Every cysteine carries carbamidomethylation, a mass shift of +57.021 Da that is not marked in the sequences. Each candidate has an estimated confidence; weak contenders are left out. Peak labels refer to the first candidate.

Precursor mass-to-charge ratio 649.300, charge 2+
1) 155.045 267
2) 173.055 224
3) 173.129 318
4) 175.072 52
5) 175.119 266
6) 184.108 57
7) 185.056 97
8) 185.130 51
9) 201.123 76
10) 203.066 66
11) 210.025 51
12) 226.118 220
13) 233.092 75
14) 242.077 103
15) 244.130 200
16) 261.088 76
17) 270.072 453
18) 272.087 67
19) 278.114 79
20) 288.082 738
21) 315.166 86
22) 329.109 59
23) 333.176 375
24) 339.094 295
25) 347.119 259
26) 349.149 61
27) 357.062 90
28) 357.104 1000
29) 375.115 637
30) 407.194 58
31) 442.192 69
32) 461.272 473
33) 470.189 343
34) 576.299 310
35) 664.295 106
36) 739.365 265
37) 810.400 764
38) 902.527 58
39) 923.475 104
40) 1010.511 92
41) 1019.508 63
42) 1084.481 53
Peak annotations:
333.176 y3+
461.272 y4+
576.299 y5+
739.365 y6+
810.400 y7+
923.475 y8+
1010.511 y9+
173.055 b2+
288.082 b3+
375.115 b4+
315.166 y3-H2O+
155.045 b2-H2O+
270.072 b3-H2O+
357.104 b4-H2O+
470.189 b5-H2O+
347.119 a4+
173.129 int. SI-CO
175.072 int. SD-CO
185.056 int. SD-H2O
185.130 int. IA
201.123 int. SI
203.066 int. SD
244.130 int. DK
407.194 int. YDK
Best candidate: [Formyl]-GSDSIAYDKGEK
How sure: 0.85
Also possible: GS[Formyl]DSIAYDKGEK (0.05)
Molecular formula: C54H84N14O23
Theoretical neutral mass: 1296.5834 Da
Matched intensity: 80%
Bonds covered: 8 of 11
Organism: Mus musculus
Neutral mass: 1296.585 Da

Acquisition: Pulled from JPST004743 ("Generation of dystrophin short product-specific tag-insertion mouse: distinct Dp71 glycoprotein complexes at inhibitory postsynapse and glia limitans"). Taxonomy: Mus musculus. Protease used: trypsin. Fragmentation: HCD; instrument: Q Exactive.